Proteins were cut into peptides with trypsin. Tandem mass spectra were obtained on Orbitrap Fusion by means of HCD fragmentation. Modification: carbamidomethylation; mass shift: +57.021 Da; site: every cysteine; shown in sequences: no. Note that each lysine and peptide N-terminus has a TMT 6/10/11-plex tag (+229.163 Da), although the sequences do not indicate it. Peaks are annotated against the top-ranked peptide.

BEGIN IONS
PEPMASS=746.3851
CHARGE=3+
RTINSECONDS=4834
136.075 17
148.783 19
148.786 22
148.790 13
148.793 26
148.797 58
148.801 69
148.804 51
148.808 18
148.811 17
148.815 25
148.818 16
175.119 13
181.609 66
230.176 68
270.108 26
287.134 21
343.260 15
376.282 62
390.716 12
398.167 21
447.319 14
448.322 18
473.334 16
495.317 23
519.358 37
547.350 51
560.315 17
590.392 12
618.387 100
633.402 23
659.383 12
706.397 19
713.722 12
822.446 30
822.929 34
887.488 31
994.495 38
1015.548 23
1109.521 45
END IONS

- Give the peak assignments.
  {"b4": 618.387, "y10": 1109.521, "y9": 994.495, "b7": 887.488, "y7": 822.446, "internal PGD": 270.108, "b8": 1015.548, "internal PGDQ": 398.167, "y5": 560.315, "Imm-Y": 136.075, "y1": 175.119, "y6": 659.383}

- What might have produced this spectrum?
  IGFAPGDQLDGDYVNAVTR (almost certain)

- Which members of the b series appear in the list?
  b4, b7 and b8.

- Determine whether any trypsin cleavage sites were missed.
  Count: 0.

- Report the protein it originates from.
  Enoyl-[acyl-carrier-protein] reductase [NADH] FabI (fabI, P0AEK5), residues 92 to 110.